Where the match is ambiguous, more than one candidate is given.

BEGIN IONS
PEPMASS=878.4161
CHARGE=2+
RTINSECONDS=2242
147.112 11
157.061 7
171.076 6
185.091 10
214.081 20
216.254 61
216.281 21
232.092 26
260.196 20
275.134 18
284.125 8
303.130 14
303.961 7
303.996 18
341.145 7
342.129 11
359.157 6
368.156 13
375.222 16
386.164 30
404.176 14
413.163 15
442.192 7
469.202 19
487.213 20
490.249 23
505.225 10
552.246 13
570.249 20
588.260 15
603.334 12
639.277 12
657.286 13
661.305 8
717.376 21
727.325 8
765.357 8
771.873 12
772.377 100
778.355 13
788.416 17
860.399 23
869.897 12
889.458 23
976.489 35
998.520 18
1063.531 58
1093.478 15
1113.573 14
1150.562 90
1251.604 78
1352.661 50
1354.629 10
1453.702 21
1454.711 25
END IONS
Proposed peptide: SSGATTTSSSTANIDDLK
Confidence: almost certain
Runners-up: none
Calculated mass: 1754.8170 Da
Mass error: +0.4 ppm
Bond coverage: 15 of 17
Peaks accounted for: y1 (147.112); b2-H2O (157.061); b3-H2O (214.081); b3 (232.092); y2 (260.196); a4 (275.134); b4 (303.130); y3 (375.222); b5-H2O (386.164); b5 (404.176); b6-H2O (487.213); y4 (490.249); b6 (505.225); b7-H2O (588.260); y5 (603.334); y6 (717.376); y7 (788.416); p-NH3²⁺ (869.897); y8 (889.458); y9 (976.489); y10 (1063.531); y11 (1150.562); y12 (1251.604); y13 (1352.661); y14 (1453.702); y14+i (1454.711)

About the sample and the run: Derived from Bos taurus. Conditions of this sample: material: testes parenchyma. Digestion protease: trypsin. Spectra were acquired by HCD fragmentation; the instrument was Q Exactive.